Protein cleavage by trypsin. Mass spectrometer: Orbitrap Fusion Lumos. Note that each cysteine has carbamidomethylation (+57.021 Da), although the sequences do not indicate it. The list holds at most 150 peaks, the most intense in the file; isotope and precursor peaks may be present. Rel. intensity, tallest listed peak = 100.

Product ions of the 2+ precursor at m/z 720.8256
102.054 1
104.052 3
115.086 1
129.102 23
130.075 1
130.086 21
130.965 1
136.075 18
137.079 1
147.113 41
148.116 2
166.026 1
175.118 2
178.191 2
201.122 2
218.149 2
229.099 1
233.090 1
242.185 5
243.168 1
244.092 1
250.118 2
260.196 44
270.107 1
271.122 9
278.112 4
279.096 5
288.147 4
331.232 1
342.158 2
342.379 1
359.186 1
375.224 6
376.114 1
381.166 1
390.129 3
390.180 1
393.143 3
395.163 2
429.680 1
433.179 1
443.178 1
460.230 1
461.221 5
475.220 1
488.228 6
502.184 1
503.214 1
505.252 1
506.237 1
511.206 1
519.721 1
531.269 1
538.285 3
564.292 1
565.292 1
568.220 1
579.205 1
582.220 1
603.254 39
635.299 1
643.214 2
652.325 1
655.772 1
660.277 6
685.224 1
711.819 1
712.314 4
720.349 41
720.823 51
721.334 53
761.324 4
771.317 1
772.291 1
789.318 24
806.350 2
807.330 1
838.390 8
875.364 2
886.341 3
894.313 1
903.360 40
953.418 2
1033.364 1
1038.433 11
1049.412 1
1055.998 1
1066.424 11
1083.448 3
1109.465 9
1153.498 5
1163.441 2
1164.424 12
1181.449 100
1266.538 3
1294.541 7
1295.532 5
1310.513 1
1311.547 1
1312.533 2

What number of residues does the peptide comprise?
12 residues.

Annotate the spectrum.
147.113 is y1; 260.196 is y2; 375.224 is y3; 538.285 is y4; 652.325 is y5; 838.390 is y7; 953.418 is y8; 1153.498 is y10; 288.147 is b2; 359.186 is b3; 488.228 is b4; 603.254 is b5; 660.277 is b6; 789.318 is b7; 395.163 is b7^2; 903.360 is b8; 1066.424 is b9; 1181.449 is b10; 1294.541 is b11; 129.102 is y1-18; 130.086 is y1-17; 242.185 is y2-18; 243.168 is y2-17; 635.299 is y5-17; 271.122 is b2-17; 342.158 is b3-17; 772.291 is b7-17; 886.341 is b8-17; 443.178 is b8-18^2; 1163.441 is b10-18; 1164.424 is b10-17; 582.220 is b10-18^2; 460.230 is a4; 761.324 is a7; 875.364 is a8; 1038.433 is a9; 1266.538 is a11; 711.819 is precursor-18^2; 712.314 is precursor-17^2; 720.823 is precursor^2; 244.092 is int EN; 250.118 is int NY-28; 278.112 is int NY; 279.096 is int YD; 102.054 is immonium E; 104.052 is immonium M; 136.075 is immonium Y; 137.079 is immonium Y+i; 148.116 is y1+i

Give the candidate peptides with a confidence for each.
MRAEDGENYDIK
P(correct): 99%